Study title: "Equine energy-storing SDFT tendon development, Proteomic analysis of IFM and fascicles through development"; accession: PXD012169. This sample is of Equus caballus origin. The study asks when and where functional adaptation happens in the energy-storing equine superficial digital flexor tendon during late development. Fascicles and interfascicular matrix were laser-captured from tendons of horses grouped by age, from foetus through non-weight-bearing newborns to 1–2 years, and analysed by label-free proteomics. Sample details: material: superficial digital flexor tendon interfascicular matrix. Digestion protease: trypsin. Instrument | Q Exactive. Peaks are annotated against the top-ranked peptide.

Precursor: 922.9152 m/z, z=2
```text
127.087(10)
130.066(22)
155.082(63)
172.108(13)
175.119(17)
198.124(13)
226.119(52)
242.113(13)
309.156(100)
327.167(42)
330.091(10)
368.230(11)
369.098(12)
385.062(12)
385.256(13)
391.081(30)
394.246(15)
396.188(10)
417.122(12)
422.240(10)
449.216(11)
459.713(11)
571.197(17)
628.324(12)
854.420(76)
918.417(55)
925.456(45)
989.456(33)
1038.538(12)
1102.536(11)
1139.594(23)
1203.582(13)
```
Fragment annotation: y1 at 175.119 | y3 at 385.256 | y7 at 918.417 | y8 at 989.456 | y9 at 1102.536 | y10 at 1203.582 | b2 at 330.091 | b3 at 417.122 | b5 at 571.197 | y3-NH3 at 368.230 | internal PGA at 226.119 | internal SPG at 242.113 | internal PGAT at 327.167
Proposed sequence: C(+39.99)WSPGATIAP(+15.99)EMC(+57.02)PIR 0.40; else C(+39.99)WSPGATIAPEM(+15.99)C(+57.02)PIR 0.35
Too few site-determining ions to place the modification firmly.